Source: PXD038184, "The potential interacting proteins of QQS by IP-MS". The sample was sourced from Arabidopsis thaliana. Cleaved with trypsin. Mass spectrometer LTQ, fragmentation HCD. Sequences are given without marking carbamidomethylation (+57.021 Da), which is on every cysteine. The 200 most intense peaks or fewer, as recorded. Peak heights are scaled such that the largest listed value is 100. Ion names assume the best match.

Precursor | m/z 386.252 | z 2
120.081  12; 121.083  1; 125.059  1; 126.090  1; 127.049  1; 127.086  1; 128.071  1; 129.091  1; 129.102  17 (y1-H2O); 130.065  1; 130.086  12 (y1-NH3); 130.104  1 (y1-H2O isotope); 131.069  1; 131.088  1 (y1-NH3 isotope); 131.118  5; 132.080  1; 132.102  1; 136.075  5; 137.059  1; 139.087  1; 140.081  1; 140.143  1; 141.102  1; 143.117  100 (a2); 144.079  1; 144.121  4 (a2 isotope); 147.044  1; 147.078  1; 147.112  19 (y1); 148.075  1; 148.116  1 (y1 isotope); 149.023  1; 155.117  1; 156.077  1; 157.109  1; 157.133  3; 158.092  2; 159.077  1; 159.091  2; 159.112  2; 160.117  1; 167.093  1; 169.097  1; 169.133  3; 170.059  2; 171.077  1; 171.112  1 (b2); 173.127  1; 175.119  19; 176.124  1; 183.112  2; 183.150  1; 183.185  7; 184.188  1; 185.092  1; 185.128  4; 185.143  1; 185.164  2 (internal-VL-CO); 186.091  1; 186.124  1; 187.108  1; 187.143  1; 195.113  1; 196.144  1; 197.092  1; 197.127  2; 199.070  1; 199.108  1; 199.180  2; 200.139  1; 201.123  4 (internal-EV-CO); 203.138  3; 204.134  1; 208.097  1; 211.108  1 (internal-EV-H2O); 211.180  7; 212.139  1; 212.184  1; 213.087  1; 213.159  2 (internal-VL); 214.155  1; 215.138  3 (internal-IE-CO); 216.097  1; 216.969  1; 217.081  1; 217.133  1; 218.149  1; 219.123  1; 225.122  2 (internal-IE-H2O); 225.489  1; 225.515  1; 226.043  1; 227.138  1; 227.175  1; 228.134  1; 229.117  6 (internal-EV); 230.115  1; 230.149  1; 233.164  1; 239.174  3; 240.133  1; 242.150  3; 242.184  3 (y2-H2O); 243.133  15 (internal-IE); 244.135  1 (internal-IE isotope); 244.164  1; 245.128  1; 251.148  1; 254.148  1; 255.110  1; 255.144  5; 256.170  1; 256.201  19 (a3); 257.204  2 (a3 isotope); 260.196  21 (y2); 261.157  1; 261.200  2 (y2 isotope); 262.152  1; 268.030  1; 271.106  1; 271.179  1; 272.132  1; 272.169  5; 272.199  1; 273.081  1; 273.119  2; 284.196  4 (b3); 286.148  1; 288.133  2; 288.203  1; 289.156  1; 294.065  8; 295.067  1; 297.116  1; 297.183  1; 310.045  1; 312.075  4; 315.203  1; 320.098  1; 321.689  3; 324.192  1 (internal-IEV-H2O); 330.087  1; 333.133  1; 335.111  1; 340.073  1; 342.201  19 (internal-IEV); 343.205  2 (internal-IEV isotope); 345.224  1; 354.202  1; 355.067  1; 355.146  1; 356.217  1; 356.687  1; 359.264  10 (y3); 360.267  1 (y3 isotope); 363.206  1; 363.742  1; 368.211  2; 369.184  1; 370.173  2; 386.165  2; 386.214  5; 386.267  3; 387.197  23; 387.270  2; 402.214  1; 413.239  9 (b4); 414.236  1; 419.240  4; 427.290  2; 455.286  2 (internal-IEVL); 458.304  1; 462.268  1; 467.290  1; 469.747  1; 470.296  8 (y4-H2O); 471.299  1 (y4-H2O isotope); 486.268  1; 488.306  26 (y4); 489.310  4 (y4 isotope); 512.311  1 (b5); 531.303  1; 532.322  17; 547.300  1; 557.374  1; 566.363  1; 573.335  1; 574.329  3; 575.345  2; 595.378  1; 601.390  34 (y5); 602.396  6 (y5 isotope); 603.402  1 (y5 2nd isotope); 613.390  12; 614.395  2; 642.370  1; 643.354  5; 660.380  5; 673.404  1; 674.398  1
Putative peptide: LGIEVLK
Estimated probability: 90%
Alternative assignments: none
Modifications: none | Chemical formula: C36H66N8O10 | Backbone bonds with an ion: 5 of 6 | Stretches of unproven order: L1-G2